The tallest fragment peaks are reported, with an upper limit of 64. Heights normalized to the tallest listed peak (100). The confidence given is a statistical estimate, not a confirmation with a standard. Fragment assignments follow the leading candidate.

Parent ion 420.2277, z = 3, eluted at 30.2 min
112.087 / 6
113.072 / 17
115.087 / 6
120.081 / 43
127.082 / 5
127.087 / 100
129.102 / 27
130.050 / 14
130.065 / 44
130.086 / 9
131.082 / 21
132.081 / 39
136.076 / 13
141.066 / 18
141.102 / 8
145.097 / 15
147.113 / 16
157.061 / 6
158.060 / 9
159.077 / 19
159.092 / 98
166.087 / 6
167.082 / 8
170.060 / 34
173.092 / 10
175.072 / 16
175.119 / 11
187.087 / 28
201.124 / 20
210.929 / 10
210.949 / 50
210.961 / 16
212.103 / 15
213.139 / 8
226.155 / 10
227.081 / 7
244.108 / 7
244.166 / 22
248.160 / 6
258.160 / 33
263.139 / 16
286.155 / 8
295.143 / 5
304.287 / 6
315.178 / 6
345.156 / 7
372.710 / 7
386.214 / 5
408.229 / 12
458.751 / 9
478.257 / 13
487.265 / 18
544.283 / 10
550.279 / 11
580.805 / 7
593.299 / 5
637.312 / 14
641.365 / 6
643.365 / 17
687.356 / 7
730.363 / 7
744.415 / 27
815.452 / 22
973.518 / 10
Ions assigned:
m/z 147.11: y1
m/z 244.17: y2
m/z 643.37: y5
m/z 744.42: y6
m/z 372.71: y6++
m/z 815.45: y7
m/z 408.23: y7++
m/z 458.75: y8++
m/z 973.52: y9
m/z 487.27: y9++
m/z 286.16: b2
m/z 129.10: y1-H2O
m/z 130.09: y1-NH3
m/z 226.16: y2-H2O
m/z 478.26: y9-H2O++
m/z 258.16: a2
m/z 315.18: a3
m/z 345.16: int WGT
m/z 386.21: int ATGR
m/z 112.09: Imm-R-NH3
m/z 159.09: Imm-W
Proposed peptide: VWGTATGRWPK [secure, 98%]
Mods: none
Molecular formula: C59H87N17O14
Calculated mass: 1257.6618 Da
Mass error: -0.5 ppm
Backbone bonds with an ion: 7 of 10
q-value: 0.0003
Observed mass: 1257.661 Da

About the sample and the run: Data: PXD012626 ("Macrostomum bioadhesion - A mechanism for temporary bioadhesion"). Sample from Macrostomum lignano. Conditions of this sample: strain: DV1. Enzyme used for proteolysis: trypsin. Acquisition: HCD on Q Exactive.